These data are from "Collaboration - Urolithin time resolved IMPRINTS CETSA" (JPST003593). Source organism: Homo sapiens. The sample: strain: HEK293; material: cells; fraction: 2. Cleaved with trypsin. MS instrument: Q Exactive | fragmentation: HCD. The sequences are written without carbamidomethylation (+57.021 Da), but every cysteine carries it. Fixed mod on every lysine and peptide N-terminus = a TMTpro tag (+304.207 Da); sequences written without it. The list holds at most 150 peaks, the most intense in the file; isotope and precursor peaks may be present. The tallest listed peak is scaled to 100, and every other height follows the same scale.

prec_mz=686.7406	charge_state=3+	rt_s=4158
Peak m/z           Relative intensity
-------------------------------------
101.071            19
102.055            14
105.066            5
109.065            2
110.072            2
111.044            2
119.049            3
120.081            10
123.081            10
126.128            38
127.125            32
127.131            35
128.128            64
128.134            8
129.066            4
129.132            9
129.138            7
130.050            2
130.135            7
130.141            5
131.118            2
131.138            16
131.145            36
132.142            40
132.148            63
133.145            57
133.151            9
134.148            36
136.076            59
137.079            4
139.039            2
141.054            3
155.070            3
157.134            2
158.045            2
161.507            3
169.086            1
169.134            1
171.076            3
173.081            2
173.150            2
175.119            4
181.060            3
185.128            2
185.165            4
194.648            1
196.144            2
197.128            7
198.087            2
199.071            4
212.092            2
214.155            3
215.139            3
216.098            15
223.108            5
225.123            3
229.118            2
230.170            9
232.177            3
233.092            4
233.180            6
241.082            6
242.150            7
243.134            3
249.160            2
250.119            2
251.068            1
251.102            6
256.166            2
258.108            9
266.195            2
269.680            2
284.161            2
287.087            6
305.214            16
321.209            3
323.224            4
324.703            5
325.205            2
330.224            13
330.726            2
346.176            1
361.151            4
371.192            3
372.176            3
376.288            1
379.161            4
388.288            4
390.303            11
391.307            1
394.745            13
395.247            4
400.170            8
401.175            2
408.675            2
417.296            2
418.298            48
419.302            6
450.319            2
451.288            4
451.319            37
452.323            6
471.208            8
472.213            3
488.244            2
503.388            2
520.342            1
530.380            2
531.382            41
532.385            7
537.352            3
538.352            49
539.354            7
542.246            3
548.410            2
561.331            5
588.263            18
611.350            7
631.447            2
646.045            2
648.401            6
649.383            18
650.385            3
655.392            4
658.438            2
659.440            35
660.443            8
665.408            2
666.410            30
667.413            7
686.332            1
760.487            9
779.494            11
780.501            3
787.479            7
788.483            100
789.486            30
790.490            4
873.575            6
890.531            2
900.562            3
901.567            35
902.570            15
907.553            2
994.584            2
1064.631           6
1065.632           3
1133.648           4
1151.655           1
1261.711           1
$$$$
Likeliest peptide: IIQEIYSQIQSK, probability 99%
Modified residues: only the fixed ones; Elemental formula: C81[13C]14H158N18[15N]4O27; Theoretical neutral mass: 2057.2018 Da; Error: -0.9 ppm; Bonds covered: 11 of 11; Precursor neutral mass: 2057.200 Da; Termini: one end was not made by the enzyme; Order taken from the database: none
Fragment annotation: 101.07 Imm-Q, 102.06 Imm-E, 126.13 reporter ion, 127.13 reporter ion, 127.13 reporter ion, 128.13 reporter ion, 128.13 reporter ion, 129.13 reporter ion, 129.14 reporter ion, 130.14 reporter ion, 130.14 reporter ion, 131.14 reporter ion, 131.15 reporter ion, 132.14 reporter ion, 132.15 reporter ion, 133.15 reporter ion, 133.15 reporter ion, 134.15 reporter ion, 136.08 Imm-Y, 137.08 Imm-Y M+1, 198.09 internal-SQ-H2O, 214.16 internal-IQ-CO, 215.14 internal-EI-CO, 216.10 internal-SQ, 223.11 internal-YS-CO, 225.12 internal-EI-H2O, 233.09 internal-YS-H2O, 242.15 internal-IQ, 243.13 internal-EI, 251.10 internal-YS, 258.11 internal-QE, 269.68 y2^2+, 305.21 cleaved tag, 324.70 y3-H2O^2+, 325.21 y3-H2O^2+ M+1, 361.15 internal-YSQ-H2O, 371.19 internal-IQE, 379.16 internal-YSQ, 390.30 a1, 391.31 a1 M+1, 418.30 b1, 419.30 b1 M+1, 451.32 y1, 452.32 y1 M+1, 503.39 a2, 520.34 y2-H2O, 531.38 b2, 532.39 b2 M+1, 538.35 y2, 539.35 y2 M+1, 631.45 a3, 648.40 y3-H2O, 649.38 y3-NH3, 650.39 y3-NH3 M+1, 659.44 b3, 660.44 b3 M+1, 666.41 y3, 667.41 y3 M+1, 760.49 a4, 779.49 y4, 780.50 y4 M+1, 788.48 b4, 789.49 b4 M+1, 790.49 b4 M+2, 873.58 a5, 890.53 y5-NH3, 901.57 b5, 902.57 b5 M+1, 907.55 y5, 994.58 y6, 1064.63 b6, 1065.63 b6 M+1, 1133.65 b7-H2O, 1151.66 b7, 1261.71 b8-H2O